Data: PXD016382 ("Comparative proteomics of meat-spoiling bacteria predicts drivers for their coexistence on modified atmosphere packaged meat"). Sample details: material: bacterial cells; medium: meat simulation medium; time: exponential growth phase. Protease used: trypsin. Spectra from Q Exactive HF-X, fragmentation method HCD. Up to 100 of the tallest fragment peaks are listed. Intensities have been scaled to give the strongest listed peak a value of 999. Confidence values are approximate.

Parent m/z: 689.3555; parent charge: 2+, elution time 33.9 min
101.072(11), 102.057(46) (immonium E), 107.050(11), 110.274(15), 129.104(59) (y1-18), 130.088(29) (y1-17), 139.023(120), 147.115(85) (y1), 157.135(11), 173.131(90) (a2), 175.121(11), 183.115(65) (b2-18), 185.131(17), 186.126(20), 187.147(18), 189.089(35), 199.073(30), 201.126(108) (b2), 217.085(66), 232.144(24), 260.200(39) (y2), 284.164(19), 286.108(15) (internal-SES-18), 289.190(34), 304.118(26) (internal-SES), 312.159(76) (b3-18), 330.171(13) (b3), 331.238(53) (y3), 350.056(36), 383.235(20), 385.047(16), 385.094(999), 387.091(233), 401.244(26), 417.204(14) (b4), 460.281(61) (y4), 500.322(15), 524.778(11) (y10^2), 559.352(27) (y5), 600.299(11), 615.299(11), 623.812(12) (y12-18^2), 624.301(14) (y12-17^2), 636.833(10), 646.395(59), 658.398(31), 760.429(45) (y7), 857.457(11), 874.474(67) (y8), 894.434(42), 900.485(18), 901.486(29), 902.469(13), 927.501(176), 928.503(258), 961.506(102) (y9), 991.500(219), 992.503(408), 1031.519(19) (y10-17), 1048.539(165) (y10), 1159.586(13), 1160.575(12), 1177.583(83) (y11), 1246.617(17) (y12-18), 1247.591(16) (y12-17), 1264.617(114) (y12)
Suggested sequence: ISESSNNSVEALK
Confidence: 0.99
PTMs: none; Precursor mass error: +13.1 ppm; Species: Leuconostoc gelidum; Neutral mass: 1376.696 Da; Residues whose order the peaks leave open: N7-S8